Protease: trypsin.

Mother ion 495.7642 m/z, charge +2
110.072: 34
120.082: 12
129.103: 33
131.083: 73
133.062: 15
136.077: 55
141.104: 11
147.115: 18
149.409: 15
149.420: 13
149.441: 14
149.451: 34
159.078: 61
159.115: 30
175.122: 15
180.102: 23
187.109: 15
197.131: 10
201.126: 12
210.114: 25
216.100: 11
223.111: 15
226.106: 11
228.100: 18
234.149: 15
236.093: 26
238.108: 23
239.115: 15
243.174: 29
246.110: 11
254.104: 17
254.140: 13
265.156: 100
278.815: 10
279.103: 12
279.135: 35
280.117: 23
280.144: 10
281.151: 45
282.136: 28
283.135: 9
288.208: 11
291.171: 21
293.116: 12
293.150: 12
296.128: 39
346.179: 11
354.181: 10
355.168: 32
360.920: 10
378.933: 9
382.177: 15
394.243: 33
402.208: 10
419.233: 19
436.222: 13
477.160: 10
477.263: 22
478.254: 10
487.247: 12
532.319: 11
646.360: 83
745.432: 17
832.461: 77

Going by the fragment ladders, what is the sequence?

The precursor m/z of 495.7642 at charge 2+ translates to a neutral mass of 989.514 Da.

From the C-terminus, the y series, with water plus one proton (19.018) as its origin:
y1 147.115: +128.097 = K
y2 234.149: +87.034 = S
y3 291.171: +57.022 = G
y4 419.233: +128.062 = Q
y5 532.319: +113.086 = L/I
y6 646.360: +114.041 = N
y7 745.432: +99.072 = V
y8 832.461: +87.029 = S
Whole peptide (MH+) minus the last y ion: 158.06 = possibly A + S, or G + T (order not shown)

b ladder, read from the N-terminal end, beginning with a proton (1.007):
b2 159.078: +158.071 = possibly A + S, or G + T (order not shown)
b3 246.110: +87.032 = S

Combined: (158.071 Da)SVNLQGSK. These steps give only the mass of each gap. Read L as L or I.

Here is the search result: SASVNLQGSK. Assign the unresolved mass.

SA accounts for the 158.071 gap (calc. 158.069).
Peptide mass: 989.514 Da (calculated).

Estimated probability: 99%
Marked peaks: 147.115: y1, 234.149: y2, 291.171: y3, 419.233: y4, 532.319: y5, 646.360: y6, 745.432: y7, 832.461: y8, 159.078: b2, 246.110: b3, 129.103: y1-H2O, 402.208: y4-NH3, 228.100: b3-H2O, 131.083: a2